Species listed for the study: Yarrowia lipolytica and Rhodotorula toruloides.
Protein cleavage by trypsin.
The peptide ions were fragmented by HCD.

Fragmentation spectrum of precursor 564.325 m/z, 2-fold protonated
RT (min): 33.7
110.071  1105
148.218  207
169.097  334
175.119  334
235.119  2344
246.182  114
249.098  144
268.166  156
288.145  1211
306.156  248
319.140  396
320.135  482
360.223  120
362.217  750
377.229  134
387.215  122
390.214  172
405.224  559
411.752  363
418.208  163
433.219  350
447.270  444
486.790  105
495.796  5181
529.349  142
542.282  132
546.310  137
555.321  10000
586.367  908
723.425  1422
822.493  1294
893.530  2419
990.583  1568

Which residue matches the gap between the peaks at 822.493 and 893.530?
Measured gap 71.037 versus residue mass 71.037: a match to alanine (A).

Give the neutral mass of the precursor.
From (m/z − 1.00728) × 2 we get 1126.635 Da.

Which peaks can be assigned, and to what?
555.321 precursor-18(2+), 495.796 y10(2+), 893.530 y9, 235.119 b2, 990.583 y10, 723.425 y7, 822.493 y8, 288.145 b3-18, 110.071 imm H, 586.367 y6, 362.217 y7(2+), 405.224 b4, 447.270 y9(2+), 411.752 y8(2+), 169.097 int. PA, 175.119 y1, 306.156 b3, 268.166 int. PAV, 529.349 y5, 377.229 a4, 542.282 b5, 387.215 b4-18

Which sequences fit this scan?
HPAVHGGILAR
Conf.: very strong
Runners-up: none

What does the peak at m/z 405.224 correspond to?
At m/z 405.224 the ion is b4, which denotes the first 4 residues (HPAV), charge 1+.

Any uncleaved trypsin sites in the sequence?
No, none.

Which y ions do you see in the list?
y1, y5, y6, y7, y8, y9 and y10.

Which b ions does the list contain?
b2, b3, b4 and b5.